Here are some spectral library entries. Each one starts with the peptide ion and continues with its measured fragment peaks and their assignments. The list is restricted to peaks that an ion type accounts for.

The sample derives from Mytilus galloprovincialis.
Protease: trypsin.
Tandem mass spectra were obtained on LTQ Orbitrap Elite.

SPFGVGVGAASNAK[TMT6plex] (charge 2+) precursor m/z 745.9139
120.08 : 49.8 <immonium F>; 157.10 : 49.5 <a(2)>
185.09 : 27.0 <b(2)>; 214.12 : 15.4 <internal-GVG>
230.17 : 100.0 <intact tag>; 302.15 : 35.5 <internal-PFG>
314.15 : 35.7 <b(3)-H2O>; 332.16 : 16.5 <b(3)>
376.28 : 34.9 <y(1)>; 389.18 : 41.9 <b(4)>
447.31 : 15.2 <y(2)>; 527.26 : 10.7 <b(6)-H2O>
561.36 : 12.6 <y(3)>; 648.39 : 21.8 <y(4)>
719.43 : 25.5 <y(5)>; 790.46 : 13.3 <y(6)>
847.48 : 47.8 <y(7)>; 1003.58 : 44.0 <y(9)>
Posterior probability: 0.99